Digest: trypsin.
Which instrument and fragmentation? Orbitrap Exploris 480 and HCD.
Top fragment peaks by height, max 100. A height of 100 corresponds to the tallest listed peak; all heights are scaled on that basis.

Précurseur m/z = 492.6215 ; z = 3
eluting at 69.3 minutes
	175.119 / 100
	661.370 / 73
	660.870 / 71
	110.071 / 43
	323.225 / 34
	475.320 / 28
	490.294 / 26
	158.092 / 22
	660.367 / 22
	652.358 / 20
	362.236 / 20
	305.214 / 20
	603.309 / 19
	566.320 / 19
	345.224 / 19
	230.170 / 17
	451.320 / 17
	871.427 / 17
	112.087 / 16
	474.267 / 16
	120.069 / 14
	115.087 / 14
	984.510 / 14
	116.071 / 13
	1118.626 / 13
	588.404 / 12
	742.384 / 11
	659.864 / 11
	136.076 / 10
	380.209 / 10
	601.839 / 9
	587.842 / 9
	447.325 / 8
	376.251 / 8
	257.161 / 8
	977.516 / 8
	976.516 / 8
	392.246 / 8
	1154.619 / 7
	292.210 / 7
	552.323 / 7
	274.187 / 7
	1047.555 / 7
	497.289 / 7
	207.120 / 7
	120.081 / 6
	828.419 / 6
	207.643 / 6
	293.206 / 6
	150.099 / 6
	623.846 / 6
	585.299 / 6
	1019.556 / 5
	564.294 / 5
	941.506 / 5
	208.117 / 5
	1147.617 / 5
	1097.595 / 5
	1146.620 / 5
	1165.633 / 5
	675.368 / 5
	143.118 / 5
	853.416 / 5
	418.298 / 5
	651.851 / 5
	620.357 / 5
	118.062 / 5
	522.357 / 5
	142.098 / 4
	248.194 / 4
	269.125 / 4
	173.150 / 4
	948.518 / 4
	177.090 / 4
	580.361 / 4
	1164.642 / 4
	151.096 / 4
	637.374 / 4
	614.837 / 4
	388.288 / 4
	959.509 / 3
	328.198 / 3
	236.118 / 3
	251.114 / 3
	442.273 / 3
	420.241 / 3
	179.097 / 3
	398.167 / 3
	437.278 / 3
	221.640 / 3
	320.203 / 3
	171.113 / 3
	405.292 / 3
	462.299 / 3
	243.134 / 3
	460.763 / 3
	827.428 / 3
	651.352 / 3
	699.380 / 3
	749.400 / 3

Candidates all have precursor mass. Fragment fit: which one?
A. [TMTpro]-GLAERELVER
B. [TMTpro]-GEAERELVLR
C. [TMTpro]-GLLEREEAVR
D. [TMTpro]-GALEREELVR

Candidate C. How many b and y ions does each candidate match? 3 for A, 3 for B, 12 for C and 4 for D.

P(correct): 99%
What each peak is: 175.12 -> y1, 475.32 -> b2, 158.09 -> y1-NH3, 362.24 -> b1, 305.21 -> cleaved tag, 603.31 -> y5, 566.32 -> b7++, 345.22 -> y3, 871.43 -> y7-NH3, 112.09 -> imm. R-NH3, 474.27 -> y4, 984.51 -> y8-NH3, 588.40 -> b3, 742.38 -> y6-NH3, 380.21 -> y6++, 601.84 -> b8++, 447.33 -> a2, 257.16 -> y2-NH3, 274.19 -> y2, 585.30 -> y5-H2O, 1097.60 -> y9-NH3, 328.20 -> y3-NH3, 437.28 -> b5++